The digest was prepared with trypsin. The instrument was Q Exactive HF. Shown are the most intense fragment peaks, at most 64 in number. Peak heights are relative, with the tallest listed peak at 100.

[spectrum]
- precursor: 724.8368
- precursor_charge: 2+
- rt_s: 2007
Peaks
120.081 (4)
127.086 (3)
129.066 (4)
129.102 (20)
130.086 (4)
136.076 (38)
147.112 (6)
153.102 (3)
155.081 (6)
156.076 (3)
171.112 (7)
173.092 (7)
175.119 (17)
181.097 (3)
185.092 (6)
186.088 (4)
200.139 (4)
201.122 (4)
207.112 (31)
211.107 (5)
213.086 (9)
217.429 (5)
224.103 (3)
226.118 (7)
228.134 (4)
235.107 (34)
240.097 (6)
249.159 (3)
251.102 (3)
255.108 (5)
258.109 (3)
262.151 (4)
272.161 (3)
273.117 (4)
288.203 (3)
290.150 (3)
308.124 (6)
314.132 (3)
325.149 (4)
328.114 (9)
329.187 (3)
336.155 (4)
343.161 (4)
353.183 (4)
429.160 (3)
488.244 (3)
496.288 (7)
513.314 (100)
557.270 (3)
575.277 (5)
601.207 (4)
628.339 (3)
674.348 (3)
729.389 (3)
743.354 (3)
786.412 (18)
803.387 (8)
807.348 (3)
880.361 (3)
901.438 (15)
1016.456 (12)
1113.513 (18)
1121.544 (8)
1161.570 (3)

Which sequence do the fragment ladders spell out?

Precursor: m/z 724.8368; charge: 2+; neutral mass: 1447.659 Da.

y series, C-terminal residue first, counted from water plus a proton (19.018):
y1 175.119: +156.101 = R
y2 288.203: +113.084 = L/I
y4 513.314: +225.111 = a gap that could be P + Q
y5 628.339: +115.025 = D
y6 729.389: +101.050 = T
y7 786.412: +57.023 = G
y8 901.438: +115.026 = D
y9 1016.456: +115.018 = D
y10 1113.513: +97.057 = P
From the end of the y ladder to the whole peptide (MH+): 335.15 = a gap that this step does not resolve

With a proton (1.007) as the starting point, the b ladder from the N-terminus reads:
b2 235.107: +234.100 = a gap that could be A + Y, or F + S, or H + P
b3 336.155: +101.048 = T

These steps get as far as [gap 234.100]TPDDGTD[gap 225.111]LR, leaving the gaps open. L = Leu or Ile.

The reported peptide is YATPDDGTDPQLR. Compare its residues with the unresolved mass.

- YA: calculated 234.100, observed 234.100
- PQ: calculated 225.111, observed 225.111
Its calculated mass is 1447.658 Da, and the precursor gives 1447.659.

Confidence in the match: 0.99
Fragment annotation:
ion	m/z
immonium Y	136.08
AT-18 internal	155.08
AT internal	173.09
y1	175.12
PD-28 internal	185.09
a2	207.11
PD internal	213.09
PQ internal	226.12
b2	235.11
y2	288.20
TPD internal	314.13
PDD internal	328.11
b3	336.16
TPDD internal	429.16
y4-17	496.29
y4	513.31
y10^2	557.27
PDDGTD internal	601.21
y5	628.34
y6	729.39
y7	786.41
y8	901.44
y9	1016.46
y10	1113.51